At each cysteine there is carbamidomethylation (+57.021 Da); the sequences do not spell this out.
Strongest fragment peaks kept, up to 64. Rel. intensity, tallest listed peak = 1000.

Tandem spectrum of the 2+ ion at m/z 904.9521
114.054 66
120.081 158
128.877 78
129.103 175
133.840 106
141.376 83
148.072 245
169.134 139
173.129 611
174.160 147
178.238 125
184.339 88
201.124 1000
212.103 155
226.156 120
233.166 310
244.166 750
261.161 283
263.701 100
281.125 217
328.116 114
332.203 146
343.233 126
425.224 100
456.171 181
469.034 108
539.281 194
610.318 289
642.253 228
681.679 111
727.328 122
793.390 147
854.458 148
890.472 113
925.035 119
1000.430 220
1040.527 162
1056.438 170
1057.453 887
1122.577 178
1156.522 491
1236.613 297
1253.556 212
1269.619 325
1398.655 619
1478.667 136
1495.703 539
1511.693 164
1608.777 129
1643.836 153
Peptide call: TVIPDDQWWNNPVPK
P(correct): 0.99
Calculated mass: 1807.8893 Da | Precursor error: +0.2 ppm | Bond coverage: 7 of 14 | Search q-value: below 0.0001 | Taxon: Caenorhabditis elegans | Order not shown by the fragments: T1-V2, D5-Q7, W9-P12, P14-K15
Assigned peaks: 129.103 is y1-H2O | 173.129 is a2 | 201.124 is b2 | 226.156 is y2-H2O | 244.166 is y2 | 328.116 is internal-PDD | 343.233 is y3 | 456.171 is internal-PDDQ | 642.253 is internal-PDDQW | 854.458 is y7 | 1040.527 is y8 | 1398.655 is y11 | 1478.667 is y12-NH3 | 1495.703 is y12 | 1608.777 is y13

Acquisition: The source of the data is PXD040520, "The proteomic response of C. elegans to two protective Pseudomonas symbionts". Sample organism: Caenorhabditis elegans. The sample: material: whole body; genotype: wild type; treatment: Escherichia coli OP50 (control); time: 12 h post L4 (young adult); medium: peptone-free medium plates. The protease here was trypsin. The mass spectrometer used was Orbitrap Fusion Lumos, with HCD as the fragmentation method.